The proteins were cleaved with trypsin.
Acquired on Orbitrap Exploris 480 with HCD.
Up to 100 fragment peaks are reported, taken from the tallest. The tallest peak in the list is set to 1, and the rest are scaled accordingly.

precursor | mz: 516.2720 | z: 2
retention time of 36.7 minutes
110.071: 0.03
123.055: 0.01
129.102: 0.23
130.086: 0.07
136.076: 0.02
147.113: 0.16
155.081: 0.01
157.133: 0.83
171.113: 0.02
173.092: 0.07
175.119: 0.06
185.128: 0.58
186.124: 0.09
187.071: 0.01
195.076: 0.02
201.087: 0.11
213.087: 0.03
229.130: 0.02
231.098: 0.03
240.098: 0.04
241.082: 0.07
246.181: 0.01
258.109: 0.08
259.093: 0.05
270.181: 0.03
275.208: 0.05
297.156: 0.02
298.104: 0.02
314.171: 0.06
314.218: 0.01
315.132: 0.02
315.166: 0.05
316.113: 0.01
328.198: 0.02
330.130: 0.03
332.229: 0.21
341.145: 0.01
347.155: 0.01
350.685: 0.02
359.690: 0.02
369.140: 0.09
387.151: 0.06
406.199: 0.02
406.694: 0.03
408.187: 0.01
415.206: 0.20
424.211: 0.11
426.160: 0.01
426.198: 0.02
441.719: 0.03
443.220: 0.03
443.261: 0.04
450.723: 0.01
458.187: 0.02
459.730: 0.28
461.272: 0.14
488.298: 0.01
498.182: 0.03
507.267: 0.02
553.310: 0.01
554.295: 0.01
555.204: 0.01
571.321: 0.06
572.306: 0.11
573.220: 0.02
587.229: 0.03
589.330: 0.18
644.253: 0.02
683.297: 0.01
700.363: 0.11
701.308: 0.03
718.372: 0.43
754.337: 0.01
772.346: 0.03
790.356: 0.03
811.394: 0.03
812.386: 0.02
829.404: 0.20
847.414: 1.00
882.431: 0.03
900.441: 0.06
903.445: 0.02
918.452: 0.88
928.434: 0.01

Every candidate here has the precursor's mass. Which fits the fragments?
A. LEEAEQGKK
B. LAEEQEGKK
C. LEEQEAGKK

Final answer: B, LAEEQEGKK. Matched b and y ions stand at 7 for A, 13 for B and 6 for C.

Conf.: secure, 99%
Interpreted peaks: 847.414 -> y7, 918.452 -> y8, 157.133 -> a2, 185.128 -> b2, 718.372 -> y6, 459.730 -> y8^2, 129.102 -> y1-18, 332.229 -> y3, 415.206 -> y7-18^2, 829.404 -> y7-18, 589.330 -> y5, 147.113 -> y1, 461.272 -> y4, 572.306 -> y5-17, 700.363 -> y6-18, 201.087 -> internal AE, 424.211 -> y7^2, 186.124 -> internal GK, 369.140 -> internal EEQ-18, 258.109 -> internal EQ, 173.092 -> internal AE-28, 130.086 -> y1-17, 241.082 -> internal EE-18, 387.151 -> internal EEQ, 314.171 -> b3, 571.321 -> y5-18, 900.441 -> y8-18, 315.166 -> internal EGK, 259.093 -> internal EE, 275.208 -> y2, 443.261 -> y4-18, 240.098 -> internal EQ-18, 330.130 -> internal AEE, 231.098 -> internal EE-28, 297.156 -> internal EGK-18, 350.685 -> y6-18^2, 458.187 -> internal AEEQ, 315.132 -> internal QEG, 359.690 -> y6^2, 507.267 -> precursor-18^2, 314.218 -> y3-18, 450.723 -> y8-18^2, 187.071 -> internal EG